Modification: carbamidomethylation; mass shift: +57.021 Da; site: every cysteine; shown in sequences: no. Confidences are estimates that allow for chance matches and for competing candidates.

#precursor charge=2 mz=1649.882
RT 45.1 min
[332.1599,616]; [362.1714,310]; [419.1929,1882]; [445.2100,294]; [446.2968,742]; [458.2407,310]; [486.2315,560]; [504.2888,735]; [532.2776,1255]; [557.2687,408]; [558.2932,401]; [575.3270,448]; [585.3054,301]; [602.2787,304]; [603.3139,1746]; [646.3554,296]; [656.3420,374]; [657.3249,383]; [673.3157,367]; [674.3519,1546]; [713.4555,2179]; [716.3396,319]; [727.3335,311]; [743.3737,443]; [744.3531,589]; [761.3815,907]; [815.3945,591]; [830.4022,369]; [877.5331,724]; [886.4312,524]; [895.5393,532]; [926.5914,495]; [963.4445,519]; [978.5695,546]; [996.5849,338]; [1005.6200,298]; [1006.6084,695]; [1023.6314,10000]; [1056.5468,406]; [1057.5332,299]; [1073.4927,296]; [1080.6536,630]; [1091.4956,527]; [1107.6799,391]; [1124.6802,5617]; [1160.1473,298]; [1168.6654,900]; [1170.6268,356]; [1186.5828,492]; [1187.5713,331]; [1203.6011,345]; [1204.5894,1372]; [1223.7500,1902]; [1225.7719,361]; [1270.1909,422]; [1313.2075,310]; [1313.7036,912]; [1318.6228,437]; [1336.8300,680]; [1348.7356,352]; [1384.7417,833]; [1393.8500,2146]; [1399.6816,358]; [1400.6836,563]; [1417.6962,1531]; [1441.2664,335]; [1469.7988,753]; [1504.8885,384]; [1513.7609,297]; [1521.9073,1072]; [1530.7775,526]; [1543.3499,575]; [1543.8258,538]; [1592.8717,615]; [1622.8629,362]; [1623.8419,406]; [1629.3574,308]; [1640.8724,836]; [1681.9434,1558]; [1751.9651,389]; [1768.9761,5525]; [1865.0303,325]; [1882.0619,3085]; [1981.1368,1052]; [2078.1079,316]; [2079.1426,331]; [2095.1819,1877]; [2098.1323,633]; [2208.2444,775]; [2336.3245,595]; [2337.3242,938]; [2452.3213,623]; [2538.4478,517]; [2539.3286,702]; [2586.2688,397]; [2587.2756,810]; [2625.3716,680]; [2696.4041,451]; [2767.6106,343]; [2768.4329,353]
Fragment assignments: 446.30 y4, 713.46 y7, 926.59 y9, 1023.63 y10, 1124.68 y11, 1223.75 y12, 1336.83 y13, 1393.85 y14, 1521.91 y15, 1681.94 y16, 1768.98 y17, 1882.06 y18, 1981.14 y19, 2095.18 y20, 2208.24 y21, 2336.32 y22, 1168.67 y22++, 2625.37 y25, 1313.21 y25++, 2696.40 y26, 1348.74 y26++, 362.17 b3, 419.19 b4, 532.28 b5, 603.31 b6, 674.35 b7, 761.38 b8, 963.44 b10, 1091.50 b11, 1204.59 b12, 1318.62 b13, 1417.70 b14, 1530.78 b15, 2586.27 b25, 1005.62 y10-H2O, 1006.61 y10-NH3, 1504.89 y15-NH3, 1751.97 y17-NH3, 1865.03 y18-NH3, 1160.15 y22-NH3++, 585.31 b6-H2O, 656.34 b7-H2O, 743.37 b8-H2O, 830.40 b9-H2O, 1073.49 b11-H2O, 1186.58 b12-H2O, 1187.57 b12-NH3, 1399.68 b14-H2O, 1400.68 b14-NH3, 1513.76 b15-NH3, 646.36 a7, 1640.87 precursor-H2O++, 1313.70 y25++ M+1, 2337.32 y22 M+1, 2587.28 b25 M+1
Top candidate: DVFGLAASSDQLNVISCQGLVTPGRPGISLVK - 99%
PTMs: only the fixed ones; Elemental formula: C144H240N40O46S; Explained intensity: 76%; Bonds covered: 22 of 31; Observed mass: 3297.749 Da

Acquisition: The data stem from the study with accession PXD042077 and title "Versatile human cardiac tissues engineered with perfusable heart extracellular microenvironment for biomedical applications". The sample was prepared from Sus scrofa domesticus. The sample: material: decellularized heart extracellular matrix hydrogel. The peptides result from digestion with trypsin. The fragmentation method was HCD, and the measurements were made on Q Exactive HF.